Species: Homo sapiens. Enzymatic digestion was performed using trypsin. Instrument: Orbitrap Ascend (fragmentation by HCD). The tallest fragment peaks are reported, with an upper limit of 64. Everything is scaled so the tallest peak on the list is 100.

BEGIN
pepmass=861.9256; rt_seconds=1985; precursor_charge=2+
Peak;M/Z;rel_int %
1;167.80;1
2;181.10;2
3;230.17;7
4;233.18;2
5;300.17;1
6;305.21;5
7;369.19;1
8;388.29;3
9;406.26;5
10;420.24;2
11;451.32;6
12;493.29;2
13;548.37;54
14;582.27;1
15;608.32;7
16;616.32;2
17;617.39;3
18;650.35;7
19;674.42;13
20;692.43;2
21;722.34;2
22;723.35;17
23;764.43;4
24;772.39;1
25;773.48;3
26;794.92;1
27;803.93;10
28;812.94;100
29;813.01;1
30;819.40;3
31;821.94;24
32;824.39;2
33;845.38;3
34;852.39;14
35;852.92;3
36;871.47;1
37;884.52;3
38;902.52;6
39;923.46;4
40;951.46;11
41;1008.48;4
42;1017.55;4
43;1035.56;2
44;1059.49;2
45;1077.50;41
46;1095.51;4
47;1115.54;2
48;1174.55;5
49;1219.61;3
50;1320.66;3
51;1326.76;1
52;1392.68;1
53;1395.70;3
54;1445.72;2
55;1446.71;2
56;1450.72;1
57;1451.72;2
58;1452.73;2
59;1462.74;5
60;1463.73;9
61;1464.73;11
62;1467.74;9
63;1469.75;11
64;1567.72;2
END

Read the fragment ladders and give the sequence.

Precursor record: m/z 861.9256 | charge 2+ | neutral mass 1721.837 Da.

The y ions, taken from the C-terminus, build up from water plus a proton (19.018):
y1 451.32: +432.30 = K(+304.21)
y2 548.37: +97.05 = P
y? 772.39: +224.02 = unidentified residues
y? 871.47: +99.08 = V
y? 1115.54: +244.07 = tentatively D + E, or M(+15.99) + P, order unknown
The whole peptide (MH+) lies 607.30 above the last y ion, matching unidentified residues

b fragments, read from the N-terminus, starting with one proton (1.007):
b1 406.26: +405.25 = T with the terminal +304.21
b2 493.29: +87.03 = S
b3 608.32: +115.03 = D
b4 723.35: +115.03 = D
b5 852.39: +129.04 = E
b6 951.46: +99.07 = V
b7 1008.48: +57.02 = G
Remainder from the last b ion to MH+ minus water: 696.35 = unidentified residues

Given the precursor mass, the b ion at 1008.48 and the y ion at 548.37 break bonds that are 167.00 apart: S(+79.97)

The matched peptide is (tmtpro)-TSDDEVGS(ph)PK(tmtpro), calculated mass 1721.837 Da.

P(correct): 0.99
Peak assignments: 451.32 -> y1 | 548.37 -> y2 | 772.39 -> y4 | 871.47 -> y5 | 1115.54 -> y7 | 406.26 -> b1 | 493.29 -> b2 | 608.32 -> b3 | 723.35 -> b4 | 852.39 -> b5 | 951.46 -> b6 | 1008.48 -> b7 | 617.39 -> y3-H3PO4 | 674.42 -> y4-H3PO4 | 773.48 -> y5-H3PO4 | 902.52 -> y6-H3PO4 | 1017.55 -> y7-H3PO4 | 1219.61 -> y9-H3PO4 | 1077.50 -> b8-H3PO4 | 1174.55 -> b9-H3PO4 | 824.39 -> a5 | 923.46 -> a6 | 812.94 -> p-H3PO4^2 | 852.92 -> p-H2O^2 | 305.21 -> intact tag